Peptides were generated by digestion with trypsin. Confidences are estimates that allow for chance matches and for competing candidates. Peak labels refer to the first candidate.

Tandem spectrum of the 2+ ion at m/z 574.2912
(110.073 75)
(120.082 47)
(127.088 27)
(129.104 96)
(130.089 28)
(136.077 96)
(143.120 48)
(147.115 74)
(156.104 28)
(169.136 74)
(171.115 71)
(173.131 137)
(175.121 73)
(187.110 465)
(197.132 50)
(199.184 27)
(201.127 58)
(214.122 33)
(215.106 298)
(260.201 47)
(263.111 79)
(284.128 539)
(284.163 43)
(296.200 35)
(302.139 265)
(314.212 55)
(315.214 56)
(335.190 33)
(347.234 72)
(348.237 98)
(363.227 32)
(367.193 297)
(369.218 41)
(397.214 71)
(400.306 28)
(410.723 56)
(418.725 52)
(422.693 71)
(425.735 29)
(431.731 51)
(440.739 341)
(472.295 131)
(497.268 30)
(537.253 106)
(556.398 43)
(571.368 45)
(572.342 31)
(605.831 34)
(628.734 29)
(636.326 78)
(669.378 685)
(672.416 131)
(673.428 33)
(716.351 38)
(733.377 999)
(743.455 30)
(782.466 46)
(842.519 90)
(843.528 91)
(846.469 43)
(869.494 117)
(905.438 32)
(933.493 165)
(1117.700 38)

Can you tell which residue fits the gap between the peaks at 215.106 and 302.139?
The separation is 87.033, consistent with serine (S) at residue mass 87.032.

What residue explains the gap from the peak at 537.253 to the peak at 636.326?
Here the gap is 99.073, a match for valine (V) with its residue mass of 99.068.

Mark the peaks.
175.121 = y(1)+, 537.253 = y(4)+, 636.326 = y(5)+, 733.377 = y(6)+, 367.193 = y(6)++, 846.469 = y(7)+, 933.493 = y(8)+, 215.106 = b(2)+, 302.139 = b(3)+, 669.378 = y(6)-CH4SO+, 716.351 = y(6)-NH3+, 335.190 = y(6)-CH4SO++, 782.466 = y(7)-CH4SO+, 869.494 = y(8)-CH4SO+, 284.128 = b(3)-H2O+, 397.214 = b(4)-H2O+, 187.110 = a(2)+, 169.136 = int PV-CO, 173.131 = int SL-CO, 197.132 = int PV, 201.127 = int SL, 284.163 = int PVS

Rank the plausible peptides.
DVSLPVSM(+15.99)QR
Match confidence: almost certain, 99%

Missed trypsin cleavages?
None were missed.

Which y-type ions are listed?
y1, y4, y5, y6, y7 and y8.

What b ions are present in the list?
b2 and b3.